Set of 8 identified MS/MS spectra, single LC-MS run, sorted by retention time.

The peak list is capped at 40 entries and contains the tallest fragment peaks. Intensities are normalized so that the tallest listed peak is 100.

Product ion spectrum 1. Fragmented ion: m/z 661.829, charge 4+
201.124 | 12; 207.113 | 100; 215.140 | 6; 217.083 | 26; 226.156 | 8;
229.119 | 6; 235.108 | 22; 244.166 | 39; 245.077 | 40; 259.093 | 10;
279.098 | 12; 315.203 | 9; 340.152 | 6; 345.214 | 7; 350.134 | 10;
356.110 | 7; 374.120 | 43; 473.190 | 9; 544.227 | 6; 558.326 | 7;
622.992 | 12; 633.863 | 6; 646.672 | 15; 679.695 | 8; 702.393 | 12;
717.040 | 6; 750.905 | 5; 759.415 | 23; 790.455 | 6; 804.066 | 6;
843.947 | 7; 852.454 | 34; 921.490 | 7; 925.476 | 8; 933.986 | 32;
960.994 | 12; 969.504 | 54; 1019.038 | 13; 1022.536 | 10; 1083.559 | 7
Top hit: AYDEEVAYWNHNDRPLIVNTPK, very strong
Formula: C119H174N32O37
Fragment assignments:
201.124 | 12 (internal EV-CO); 207.113 | 100 (a2); 215.140 | 6 (n/a); 217.083 | 26 (internal DE-CO); 226.156 | 8 (y2-H2O);
229.119 | 6 (internal EV); 235.108 | 22 (b2); 244.166 | 39 (y2); 245.077 | 40 (internal DE); 259.093 | 10 (internal EE);
279.098 | 12 (internal YD); 315.203 | 9 (n/a); 340.152 | 6 (n/a); 345.214 | 7 (y3); 350.134 | 10 (b3);
356.110 | 7 (internal DEE-H2O); 374.120 | 43 (internal DEE); 473.190 | 9 (internal DEEV); 544.227 | 6 (n/a); 558.326 | 7 (y5);
622.992 | 12 (y15+++); 633.863 | 6 (y11++); 646.672 | 15 (y16+++); 679.695 | 8 (y17+++); 702.393 | 12 (y12++);
717.040 | 6 (n/a); 750.905 | 5 (y13-NH3++); 759.415 | 23 (y13++); 790.455 | 6 (n/a); 804.066 | 6 (y20+++);
843.947 | 7 (y14-NH3++); 852.454 | 34 (y14++); 921.490 | 7 (n/a); 925.476 | 8 (y15-NH3++); 933.986 | 32 (y15++);
960.994 | 12 (y16-NH3++); 969.504 | 54 (y16++); 1019.038 | 13 (y17++); 1022.536 | 10 (n/a); 1083.559 | 7 (y18++)

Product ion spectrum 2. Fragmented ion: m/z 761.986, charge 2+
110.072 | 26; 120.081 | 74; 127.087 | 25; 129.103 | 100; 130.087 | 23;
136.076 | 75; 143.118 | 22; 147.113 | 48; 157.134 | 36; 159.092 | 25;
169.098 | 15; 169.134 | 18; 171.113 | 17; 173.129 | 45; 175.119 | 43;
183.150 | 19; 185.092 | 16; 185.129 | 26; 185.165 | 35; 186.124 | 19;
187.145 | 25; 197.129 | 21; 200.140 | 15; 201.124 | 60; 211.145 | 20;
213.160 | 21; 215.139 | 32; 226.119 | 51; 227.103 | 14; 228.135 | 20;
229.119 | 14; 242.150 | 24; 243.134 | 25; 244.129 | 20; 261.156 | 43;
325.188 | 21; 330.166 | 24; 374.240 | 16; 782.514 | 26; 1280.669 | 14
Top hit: SLELGLKPIVVINK, strong
Formula: C71H127N17O19
Fragment assignments:
110.072 | 26 (n/a); 120.081 | 74 (n/a); 127.087 | 25 (n/a); 129.103 | 100 (y1-H2O); 130.087 | 23 (y1-NH3);
136.076 | 75 (n/a); 143.118 | 22 (n/a); 147.113 | 48 (y1); 157.134 | 36 (n/a); 159.092 | 25 (n/a);
169.098 | 15 (n/a); 169.134 | 18 (n/a); 171.113 | 17 (n/a); 173.129 | 45 (a2); 175.119 | 43 (n/a);
183.150 | 19 (n/a); 185.092 | 16 (n/a); 185.129 | 26 (n/a); 185.165 | 35 (n/a); 186.124 | 19 (n/a);
187.145 | 25 (n/a); 197.129 | 21 (n/a); 200.140 | 15 (n/a); 201.124 | 60 (b2); 211.145 | 20 (n/a);
213.160 | 21 (n/a); 215.139 | 32 (n/a); 226.119 | 51 (n/a); 227.103 | 14 (n/a); 228.135 | 20 (n/a);
229.119 | 14 (n/a); 242.150 | 24 (n/a); 243.134 | 25 (n/a); 244.129 | 20 (y2-NH3); 261.156 | 43 (y2);
325.188 | 21 (n/a); 330.166 | 24 (b3); 374.240 | 16 (y3); 782.514 | 26 (y7); 1280.669 | 14 (n/a)

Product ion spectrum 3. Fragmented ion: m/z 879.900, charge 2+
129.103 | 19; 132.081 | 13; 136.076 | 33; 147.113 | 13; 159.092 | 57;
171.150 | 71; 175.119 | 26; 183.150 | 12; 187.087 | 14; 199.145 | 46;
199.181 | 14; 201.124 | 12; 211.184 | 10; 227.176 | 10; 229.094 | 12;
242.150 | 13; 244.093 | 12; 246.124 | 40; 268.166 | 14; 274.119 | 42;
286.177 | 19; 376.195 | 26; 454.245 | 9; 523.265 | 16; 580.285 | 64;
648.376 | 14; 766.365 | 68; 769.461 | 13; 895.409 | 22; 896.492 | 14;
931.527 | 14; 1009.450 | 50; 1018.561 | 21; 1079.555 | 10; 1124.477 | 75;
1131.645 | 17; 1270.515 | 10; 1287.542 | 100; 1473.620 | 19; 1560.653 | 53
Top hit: VVSWYDNEWGFSNR, very strong
Formula: C81H107N21O24
Fragment assignments:
129.103 | 19 (n/a); 132.081 | 13 (n/a); 136.076 | 33 (imm Y); 147.113 | 13 (n/a); 159.092 | 57 (imm W);
171.150 | 71 (a2); 175.119 | 26 (y1); 183.150 | 12 (n/a); 187.087 | 14 (n/a); 199.145 | 46 (b2);
199.181 | 14 (n/a); 201.124 | 12 (n/a); 211.184 | 10 (n/a); 227.176 | 10 (n/a); 229.094 | 12 (n/a);
242.150 | 13 (n/a); 244.093 | 12 (internal NE); 246.124 | 40 (internal SW-CO); 268.166 | 14 (b3-H2O); 274.119 | 42 (internal SW);
286.177 | 19 (b3); 376.195 | 26 (y3); 454.245 | 9 (b4-H2O); 523.265 | 16 (y4); 580.285 | 64 (y5);
648.376 | 14 (n/a); 766.365 | 68 (y6); 769.461 | 13 (n/a); 895.409 | 22 (y7); 896.492 | 14 (n/a);
931.527 | 14 (n/a); 1009.450 | 50 (y8); 1018.561 | 21 (n/a); 1079.555 | 10 (n/a); 1124.477 | 75 (y9);
1131.645 | 17 (n/a); 1270.515 | 10 (y10-NH3); 1287.542 | 100 (y10); 1473.620 | 19 (y11); 1560.653 | 53 (y12)

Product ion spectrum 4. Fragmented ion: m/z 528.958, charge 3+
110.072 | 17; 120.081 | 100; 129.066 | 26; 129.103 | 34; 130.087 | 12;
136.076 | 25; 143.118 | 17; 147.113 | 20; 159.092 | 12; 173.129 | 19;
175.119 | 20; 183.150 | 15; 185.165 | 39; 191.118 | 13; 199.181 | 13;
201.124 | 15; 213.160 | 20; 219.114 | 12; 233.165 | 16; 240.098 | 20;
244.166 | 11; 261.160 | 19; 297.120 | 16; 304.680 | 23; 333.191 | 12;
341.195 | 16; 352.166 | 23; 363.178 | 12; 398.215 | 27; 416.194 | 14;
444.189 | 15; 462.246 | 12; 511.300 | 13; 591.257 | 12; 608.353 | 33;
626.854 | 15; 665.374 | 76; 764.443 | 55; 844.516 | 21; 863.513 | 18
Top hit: EQGFFLVVGPIGHGK, very strong
Formula: C75H113N19O19
Fragment assignments:
110.072 | 17 (imm H); 120.081 | 100 (imm F); 129.066 | 26 (n/a); 129.103 | 34 (y1-H2O); 130.087 | 12 (y1-NH3);
136.076 | 25 (n/a); 143.118 | 17 (n/a); 147.113 | 20 (y1); 159.092 | 12 (n/a); 173.129 | 19 (n/a);
175.119 | 20 (n/a); 183.150 | 15 (n/a); 185.165 | 39 (internal LV-CO); 191.118 | 13 (n/a); 199.181 | 13 (n/a);
201.124 | 15 (n/a); 213.160 | 20 (internal LV); 219.114 | 12 (n/a); 233.165 | 16 (internal FL-CO); 240.098 | 20 (b2-H2O);
244.166 | 11 (n/a); 261.160 | 19 (internal FL); 297.120 | 16 (b3-H2O); 304.680 | 23 (y6++); 333.191 | 12 (y7++);
341.195 | 16 (y3); 352.166 | 23 (internal GFF); 363.178 | 12 (n/a); 398.215 | 27 (y4); 416.194 | 14 (n/a);
444.189 | 15 (b4-H2O); 462.246 | 12 (internal PIGHG); 511.300 | 13 (y5); 591.257 | 12 (b5-H2O); 608.353 | 33 (y6);
626.854 | 15 (n/a); 665.374 | 76 (y7); 764.443 | 55 (y8); 844.516 | 21 (n/a); 863.513 | 18 (y9)

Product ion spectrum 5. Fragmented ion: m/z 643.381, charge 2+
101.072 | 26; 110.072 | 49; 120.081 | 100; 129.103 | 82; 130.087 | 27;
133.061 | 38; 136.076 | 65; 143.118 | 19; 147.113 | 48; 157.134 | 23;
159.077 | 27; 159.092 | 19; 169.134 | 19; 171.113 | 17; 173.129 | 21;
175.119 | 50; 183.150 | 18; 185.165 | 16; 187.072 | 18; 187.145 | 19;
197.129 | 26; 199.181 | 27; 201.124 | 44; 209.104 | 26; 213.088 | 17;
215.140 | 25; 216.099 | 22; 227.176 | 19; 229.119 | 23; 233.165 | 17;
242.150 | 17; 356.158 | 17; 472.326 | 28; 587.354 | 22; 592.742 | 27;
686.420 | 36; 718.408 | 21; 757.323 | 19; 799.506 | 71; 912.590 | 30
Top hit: TGSQILVDALIR, very strong
Formula: C56H100N16O18
Fragment assignments:
101.072 | 26 (imm Q); 110.072 | 49 (n/a); 120.081 | 100 (n/a); 129.103 | 82 (n/a); 130.087 | 27 (n/a);
133.061 | 38 (n/a); 136.076 | 65 (n/a); 143.118 | 19 (n/a); 147.113 | 48 (n/a); 157.134 | 23 (n/a);
159.077 | 27 (b2); 159.092 | 19 (n/a); 169.134 | 19 (n/a); 171.113 | 17 (n/a); 173.129 | 21 (n/a);
175.119 | 50 (y1); 183.150 | 18 (n/a); 185.165 | 16 (n/a); 187.072 | 18 (n/a); 187.145 | 19 (n/a);
197.129 | 26 (n/a); 199.181 | 27 (n/a); 201.124 | 44 (n/a); 209.104 | 26 (n/a); 213.088 | 17 (n/a);
215.140 | 25 (n/a); 216.099 | 22 (n/a); 227.176 | 19 (n/a); 229.119 | 23 (n/a); 233.165 | 17 (n/a);
242.150 | 17 (n/a); 356.158 | 17 (b4-H2O); 472.326 | 28 (y4); 587.354 | 22 (y5); 592.742 | 27 (n/a);
686.420 | 36 (y6); 718.408 | 21 (n/a); 757.323 | 19 (n/a); 799.506 | 71 (y7); 912.590 | 30 (y8)

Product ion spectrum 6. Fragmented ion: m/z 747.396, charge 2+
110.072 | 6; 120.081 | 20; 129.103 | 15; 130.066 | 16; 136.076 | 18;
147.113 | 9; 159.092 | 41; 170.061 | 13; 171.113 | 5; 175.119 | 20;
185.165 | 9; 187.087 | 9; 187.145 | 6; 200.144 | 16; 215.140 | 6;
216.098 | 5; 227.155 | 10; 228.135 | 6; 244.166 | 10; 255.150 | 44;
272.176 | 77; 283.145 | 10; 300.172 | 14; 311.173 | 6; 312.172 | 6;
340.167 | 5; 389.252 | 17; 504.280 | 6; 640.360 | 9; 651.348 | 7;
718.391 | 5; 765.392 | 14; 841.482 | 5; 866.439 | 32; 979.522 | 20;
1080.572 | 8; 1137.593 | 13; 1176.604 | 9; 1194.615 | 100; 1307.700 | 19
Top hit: WLGGTLTNFDTIR, very strong
Formula: C68H104N18O20
Fragment assignments:
110.072 | 6 (n/a); 120.081 | 20 (imm F); 129.103 | 15 (n/a); 130.066 | 16 (n/a); 136.076 | 18 (n/a);
147.113 | 9 (n/a); 159.092 | 41 (imm W); 170.061 | 13 (n/a); 171.113 | 5 (internal LG); 175.119 | 20 (y1);
185.165 | 9 (n/a); 187.087 | 9 (n/a); 187.145 | 6 (internal TL-CO); 200.144 | 16 (n/a); 215.140 | 6 (internal TL);
216.098 | 5 (internal TN); 227.155 | 10 (n/a); 228.135 | 6 (internal LGG); 244.166 | 10 (n/a); 255.150 | 44 (n/a);
272.176 | 77 (a2); 283.145 | 10 (n/a); 300.172 | 14 (b2); 311.173 | 6 (n/a); 312.172 | 6 (n/a);
340.167 | 5 (n/a); 389.252 | 17 (y3); 504.280 | 6 (y4); 640.360 | 9 (n/a); 651.348 | 7 (y5);
718.391 | 5 (n/a); 765.392 | 14 (y6); 841.482 | 5 (n/a); 866.439 | 32 (y7); 979.522 | 20 (y8);
1080.572 | 8 (y9); 1137.593 | 13 (y10); 1176.604 | 9 (y11-H2O); 1194.615 | 100 (y11); 1307.700 | 19 (y12)

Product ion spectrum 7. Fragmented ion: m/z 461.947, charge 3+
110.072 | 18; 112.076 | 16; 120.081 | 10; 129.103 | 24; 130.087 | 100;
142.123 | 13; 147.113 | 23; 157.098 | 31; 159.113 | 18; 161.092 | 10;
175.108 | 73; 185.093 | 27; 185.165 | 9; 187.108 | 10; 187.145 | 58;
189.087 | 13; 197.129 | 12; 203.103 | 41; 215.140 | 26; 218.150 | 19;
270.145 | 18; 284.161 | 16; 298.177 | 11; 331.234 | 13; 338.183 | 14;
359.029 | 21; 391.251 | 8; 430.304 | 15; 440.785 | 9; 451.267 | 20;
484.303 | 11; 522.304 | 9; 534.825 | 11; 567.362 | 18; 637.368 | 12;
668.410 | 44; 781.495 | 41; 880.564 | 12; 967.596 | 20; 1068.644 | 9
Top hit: TTLTSVITHVLAK, very strong
Formula: C62H110N16O19
Fragment assignments:
110.072 | 18 (imm H); 112.076 | 16 (n/a); 120.081 | 10 (n/a); 129.103 | 24 (y1-H2O); 130.087 | 100 (y1-NH3);
142.123 | 13 (n/a); 147.113 | 23 (y1); 157.098 | 31 (n/a); 159.113 | 18 (internal SV-CO); 161.092 | 10 (internal TS-CO);
175.108 | 73 (a2); 185.093 | 27 (b2-H2O); 185.165 | 9 (n/a); 187.108 | 10 (internal SV); 187.145 | 58 (internal TL-CO);
189.087 | 13 (internal TS); 197.129 | 12 (internal TL-H2O); 203.103 | 41 (b2); 215.140 | 26 (internal TL); 218.150 | 19 (y2);
270.145 | 18 (n/a); 284.161 | 16 (n/a); 298.177 | 11 (b3-H2O); 331.234 | 13 (y3); 338.183 | 14 (internal THV);
359.029 | 21 (n/a); 391.251 | 8 (y7++); 430.304 | 15 (y4); 440.785 | 9 (y8++); 451.267 | 20 (internal VITH);
484.303 | 11 (y9++); 522.304 | 9 (n/a); 534.825 | 11 (y10++); 567.362 | 18 (y5); 637.368 | 12 (n/a);
668.410 | 44 (y6); 781.495 | 41 (y7); 880.564 | 12 (y8); 967.596 | 20 (y9); 1068.644 | 9 (y10)

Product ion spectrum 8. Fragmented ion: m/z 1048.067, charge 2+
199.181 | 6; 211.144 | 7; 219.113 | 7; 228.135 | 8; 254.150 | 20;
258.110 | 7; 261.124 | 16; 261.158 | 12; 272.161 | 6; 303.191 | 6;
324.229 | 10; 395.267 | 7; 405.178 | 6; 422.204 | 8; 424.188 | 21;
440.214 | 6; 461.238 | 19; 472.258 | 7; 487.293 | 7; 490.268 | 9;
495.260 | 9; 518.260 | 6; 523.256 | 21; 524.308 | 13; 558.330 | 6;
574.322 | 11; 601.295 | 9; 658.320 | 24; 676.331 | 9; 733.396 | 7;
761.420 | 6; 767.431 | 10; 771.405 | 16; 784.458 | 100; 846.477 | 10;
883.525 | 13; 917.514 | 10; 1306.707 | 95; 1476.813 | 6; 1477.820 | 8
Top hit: GTLFAEGIPYYVPLLAENK, very strong
Formula: C100H151N21O28
Fragment assignments:
199.181 | 6 (n/a); 211.144 | 7 (internal IP); 219.113 | 7 (internal FA); 228.135 | 8 (n/a); 254.150 | 20 (b3-H2O);
258.110 | 7 (internal AEG); 261.124 | 16 (internal PY); 261.158 | 12 (y2); 272.161 | 6 (b3); 303.191 | 6 (n/a);
324.229 | 10 (internal PLL); 395.267 | 7 (internal PLLA); 405.178 | 6 (internal FAEG); 422.204 | 8 (n/a); 424.188 | 21 (internal PYY);
440.214 | 6 (n/a); 461.238 | 19 (y4); 472.258 | 7 (b5-H2O); 487.293 | 7 (n/a); 490.268 | 9 (b5);
495.260 | 9 (n/a); 518.260 | 6 (n/a); 523.256 | 21 (internal PYYV); 524.308 | 13 (internal PLLAE); 558.330 | 6 (n/a);
574.322 | 11 (y5); 601.295 | 9 (b6-H2O); 658.320 | 24 (b7-H2O); 676.331 | 9 (b7); 733.396 | 7 (internal PYYVPL);
761.420 | 6 (n/a); 767.431 | 10 (y7-NH3); 771.405 | 16 (b8-H2O); 784.458 | 100 (y7); 846.477 | 10 (n/a);
883.525 | 13 (y8); 917.514 | 10 (n/a); 1306.707 | 95 (y11); 1476.813 | 6 (y13); 1477.820 | 8 (y13 isotope)

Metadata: The study asks how complete ammonia oxidizers (comammox Nitrospira), ammonia-oxidizing bacteria and archaea contribute to nitrification in oligotrophic carbonate-rock groundwater with different ammonium and oxygen levels. Metaproteomics of filtered groundwater biomass from four wells (oxic and oxygen-deficient aquifers) was used to confirm in situ expression of nitrification proteins, alongside qPCR, amplicon, metagenomic and 15N-incubation data. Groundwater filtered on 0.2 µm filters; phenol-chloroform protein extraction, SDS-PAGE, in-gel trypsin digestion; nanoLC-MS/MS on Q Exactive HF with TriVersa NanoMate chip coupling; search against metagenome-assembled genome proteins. Conditions of this sample: material: groundwater filter biomass (0.2 µm); setting: karstic carbonate rock aquifer groundwater; extract: phenol-chloroform protein extract, in-gel tryptic digest. The proteins had been digested by trypsin. How were the spectra acquired? On Q Exactive HF, using HCD.